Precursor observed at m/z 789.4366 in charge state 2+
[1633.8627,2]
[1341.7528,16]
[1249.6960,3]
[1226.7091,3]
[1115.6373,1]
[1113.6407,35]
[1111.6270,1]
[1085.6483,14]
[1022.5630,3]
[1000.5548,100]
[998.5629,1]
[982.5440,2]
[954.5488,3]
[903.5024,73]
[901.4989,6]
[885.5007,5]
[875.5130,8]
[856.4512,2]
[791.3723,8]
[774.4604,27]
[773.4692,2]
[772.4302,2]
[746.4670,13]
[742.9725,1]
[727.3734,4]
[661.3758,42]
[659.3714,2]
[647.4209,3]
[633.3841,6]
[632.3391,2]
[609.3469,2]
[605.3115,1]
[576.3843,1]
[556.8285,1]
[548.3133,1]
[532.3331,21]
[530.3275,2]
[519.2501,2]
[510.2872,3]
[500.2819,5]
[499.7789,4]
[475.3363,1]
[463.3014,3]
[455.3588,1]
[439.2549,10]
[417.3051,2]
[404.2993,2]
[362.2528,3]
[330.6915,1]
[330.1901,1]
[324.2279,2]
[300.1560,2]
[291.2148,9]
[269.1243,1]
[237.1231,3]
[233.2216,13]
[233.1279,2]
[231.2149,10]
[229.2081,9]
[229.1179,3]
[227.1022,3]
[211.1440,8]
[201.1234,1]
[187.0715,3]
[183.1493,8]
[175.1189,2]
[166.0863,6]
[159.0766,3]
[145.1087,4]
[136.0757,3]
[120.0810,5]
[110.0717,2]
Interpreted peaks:
mz,ion
166.0863,y1 +F
237.1231,y2 +A
417.3051,b1 +(itraq4)-K(itraq4)
532.3331,b2 +D
661.3758,b3 +E
774.4604,b4 +I
903.5024,b5 +E
1000.5548,b6 +P
1113.6407,b7 +L
1341.7528,b9 +ID
982.5440,b6-H2O
548.3133,b7-H2O(2+)
633.3841,a3
746.4670,a4
875.5130,a5
1085.6483,a7
159.0766,internal DA-CO
183.1493,internal PL-CO
187.0715,internal DA
201.1234,internal ID-CO
211.1440,internal PL
227.1022,internal EP
229.1179,internal ID
300.1560,internal IDA
324.2279,internal PLI
439.2549,internal PLID
120.0810,immonium F
145.1087,tag ion
Peptide: (itraq4)-K(itraq4)DEIEPLIDAF (99%)
Mods: an iTRAQ 4-plex tag on the N-terminus and an iTRAQ 4-plex tag on K1
Mass error: -0.4 ppm
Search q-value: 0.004
Measured neutral mass: 1576.859 Da
Peptide ends: one end was not made by the enzyme
Order taken from the database: I8-D9

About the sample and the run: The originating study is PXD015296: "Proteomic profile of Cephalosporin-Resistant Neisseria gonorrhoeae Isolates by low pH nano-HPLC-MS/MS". The sample under study is from Neisseria gonorrhoeae. Sample details: material: cells; medium: GC agar; time: 20 h growth; extract: whole-cell lysate, tryptic peptides; itraq channels: reference strain ATCC 49226 (114) and three cephalosporin-resistant clinical isolates (115, 116, 117). Digestion: trypsin. Instrument for these spectra: Q Exactive.